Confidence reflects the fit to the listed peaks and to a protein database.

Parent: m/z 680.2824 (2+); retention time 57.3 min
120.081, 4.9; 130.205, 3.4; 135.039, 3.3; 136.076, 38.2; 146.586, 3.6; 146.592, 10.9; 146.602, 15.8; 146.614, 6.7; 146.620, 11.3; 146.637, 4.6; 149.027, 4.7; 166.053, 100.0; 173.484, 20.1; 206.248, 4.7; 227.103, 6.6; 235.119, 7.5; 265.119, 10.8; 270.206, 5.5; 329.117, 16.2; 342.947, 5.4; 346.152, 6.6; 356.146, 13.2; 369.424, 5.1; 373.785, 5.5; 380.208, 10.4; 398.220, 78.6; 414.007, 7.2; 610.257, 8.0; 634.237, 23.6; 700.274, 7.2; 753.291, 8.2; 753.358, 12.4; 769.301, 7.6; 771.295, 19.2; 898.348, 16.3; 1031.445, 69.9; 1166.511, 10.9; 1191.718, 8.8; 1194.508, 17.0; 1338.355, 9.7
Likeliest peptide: FLHPEEYDYM(+15.99)
Chance of being right: 0.90
Molecular formula: C63H82N12O20S
Monoisotopic mass: 1358.5489 Da
Cleavages seen: 4 of 9
Protein match: Calumenin (CALU, O43852)
Protein's organism: Homo sapiens
Observed mass: 1358.550 Da
Residues the ladder does not order: F1-H3, P4-E6, Y7-D8
Peak identities:
120.081, 4.9 = imm(F); 130.205, 3.4 = ?; 135.039, 3.3 = ?; 136.076, 38.2 = imm(Y); 146.586, 3.6 = ?; 146.592, 10.9 = ?; 146.602, 15.8 = ?; 146.614, 6.7 = ?; 146.620, 11.3 = ?; 146.637, 4.6 = ?; 149.027, 4.7 = ?; 166.053, 100.0 = y1; 173.484, 20.1 = ?; 206.248, 4.7 = ?; 227.103, 6.6 = int PE; 235.119, 7.5 = int HP; 265.119, 10.8 = y2-CH4SO; 270.206, 5.5 = ?; 329.117, 16.2 = y2; 342.947, 5.4 = ?; 346.152, 6.6 = ?; 356.146, 13.2 = int PEE; 369.424, 5.1 = ?; 373.785, 5.5 = ?; 380.208, 10.4 = b3-H2O; 398.220, 78.6 = b3; 414.007, 7.2 = ?; 610.257, 8.0 = ?; 634.237, 23.6 = int PEEYD; 700.274, 7.2 = ?; 753.291, 8.2 = ?; 753.358, 12.4 = b6; 769.301, 7.6 = ?; 771.295, 19.2 = ?; 898.348, 16.3 = y7-CH4SO; 1031.445, 69.9 = b8; 1166.511, 10.9 = a9; 1191.718, 8.8 = ?; 1194.508, 17.0 = b9; 1338.355, 9.7 = ?

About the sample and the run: Sample: Homo sapiens. Sample details: run type: fraction series; strain: SK-N-MC expressing HLA-A*02:01; material: cells; health: Ewing sarcoma; treatment: untreated; extract: HLA class I peptides (bb7.2 immunoprecipitation); fraction: 1. The peptides under study were measured in the absence of a protease digestion step. The mass spectrometer used for acquisition was Orbitrap Fusion.